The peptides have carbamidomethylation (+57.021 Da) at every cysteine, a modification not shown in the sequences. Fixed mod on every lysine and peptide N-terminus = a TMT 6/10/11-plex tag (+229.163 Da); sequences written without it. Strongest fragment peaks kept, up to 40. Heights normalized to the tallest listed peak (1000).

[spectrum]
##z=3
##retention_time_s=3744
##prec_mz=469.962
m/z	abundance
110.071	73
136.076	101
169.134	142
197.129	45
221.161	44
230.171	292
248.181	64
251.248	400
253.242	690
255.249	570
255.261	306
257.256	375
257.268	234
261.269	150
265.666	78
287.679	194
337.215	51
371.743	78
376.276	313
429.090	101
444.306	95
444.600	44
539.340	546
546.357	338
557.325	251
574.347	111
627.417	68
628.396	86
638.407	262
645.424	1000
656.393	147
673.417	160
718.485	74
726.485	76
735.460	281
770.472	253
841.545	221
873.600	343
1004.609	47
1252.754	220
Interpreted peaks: 376.276: y1 | 539.340: y2 | 638.407: y3 | 735.460: y4 | 574.347: b3 | 287.679: b3^2 | 673.417: b4 | 337.215: b4^2 | 770.472: b5 | 557.325: b3-NH3 | 656.393: b4-NH3 | 546.357: a3 | 645.424: a4 | 136.076: imm Y | 230.171: intact tag
First choice: RTSVPVYK (confidence 99%)
PTMs: only the fixed ones | Molecular formula: C59[13C]8H112N14[15N]2O16 | Monoisotopic mass: 1406.8651 Da | Matched intensity: 48% | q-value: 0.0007 | Protein: Keratin 18a, tandem duplicate 1 (A0A3Q2DAG1) | Location: 26-33 | Taxon: Cyprinodon variegatus | Termini: one end was not made by the enzyme | Residues whose order the peaks leave open: R1-S3

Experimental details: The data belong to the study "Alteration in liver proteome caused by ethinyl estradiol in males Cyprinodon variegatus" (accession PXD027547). Sample from Cyprinodon variegatus. Experimental condition: run type: fraction series; material: liver; sex: male; TMT mix: 5 ethinyl estradiol 100 ng/L pools and 5 solvent control (DMSO) pools; time: 7 days exposure. Proteolytic enzyme: trypsin. Instrument | LTQ Orbitrap Elite.